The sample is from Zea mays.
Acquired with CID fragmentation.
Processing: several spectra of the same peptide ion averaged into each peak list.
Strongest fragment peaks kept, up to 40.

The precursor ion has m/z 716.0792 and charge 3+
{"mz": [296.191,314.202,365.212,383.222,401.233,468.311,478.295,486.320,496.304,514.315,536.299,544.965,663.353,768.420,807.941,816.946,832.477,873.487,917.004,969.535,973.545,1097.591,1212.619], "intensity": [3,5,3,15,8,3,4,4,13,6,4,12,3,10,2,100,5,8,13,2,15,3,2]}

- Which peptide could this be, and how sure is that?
  1) TVLSLPPIIN[Deamidated]GAHSAITLATR (prob. 99%)

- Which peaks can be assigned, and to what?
  816.946: y16(2+) | 383.222: b4-H2O | 973.545: y19(2+) | 917.004: y18(2+) | 496.304: b5-H2O | 768.420: y15(2+) | 401.233: b4 | 873.487: y17(2+) | 514.315: b5 | 314.202: b3 | 832.477: y8 | 486.320: a5 | 536.299: int(PPIIN[Deamidated]) | 1097.591: y11 | 663.353: y13(2+) | 296.191: b3-H2O | 807.941: y16-H2O(2+) | 1212.619: y12 | 969.535: y9